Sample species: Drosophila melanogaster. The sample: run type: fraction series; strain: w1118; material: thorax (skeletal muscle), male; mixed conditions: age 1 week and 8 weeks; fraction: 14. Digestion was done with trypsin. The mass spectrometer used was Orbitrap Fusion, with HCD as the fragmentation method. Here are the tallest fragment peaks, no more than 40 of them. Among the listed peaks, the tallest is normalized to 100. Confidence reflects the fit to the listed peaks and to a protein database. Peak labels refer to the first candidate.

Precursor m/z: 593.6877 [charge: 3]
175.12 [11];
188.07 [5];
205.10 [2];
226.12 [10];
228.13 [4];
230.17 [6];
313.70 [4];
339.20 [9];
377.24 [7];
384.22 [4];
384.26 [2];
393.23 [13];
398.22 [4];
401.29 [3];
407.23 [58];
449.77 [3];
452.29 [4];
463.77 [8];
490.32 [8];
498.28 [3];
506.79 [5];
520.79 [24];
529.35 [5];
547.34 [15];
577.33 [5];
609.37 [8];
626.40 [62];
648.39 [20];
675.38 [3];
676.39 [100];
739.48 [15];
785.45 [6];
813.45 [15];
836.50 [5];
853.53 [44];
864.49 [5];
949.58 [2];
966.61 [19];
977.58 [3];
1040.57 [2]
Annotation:
175.12: y1
401.29: y3
529.35: y4
626.40: y5
313.70: y5++
739.48: y6
853.53: y7
966.61: y8
377.24: b1
490.32: b2
547.34: b3
676.39: b4
813.45: b5
407.23: b5++
463.77: b6++
1040.57: b7
520.79: b7++
577.33: b8++
384.26: y3-NH3
609.37: y5-NH3
836.50: y7-NH3
949.58: y8-NH3
398.22: b5-H2O++
648.39: a4
785.45: a5
226.12: internal-PQ
228.13: internal-LN
339.20: internal-LPQ
452.29: internal-LPQL
230.17: intact tag
Possible sequences:
  (tmt)-FLGEHLNLPQLLR (confidence 0.99)
Formula: C80[13C]4H136N21[15N]O20
Precursor mass error: +0.4 ppm
Matched intensity: 91%
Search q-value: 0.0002
Protein's organism: Drosophila melanogaster
Precursor neutral mass: 1778.041 Da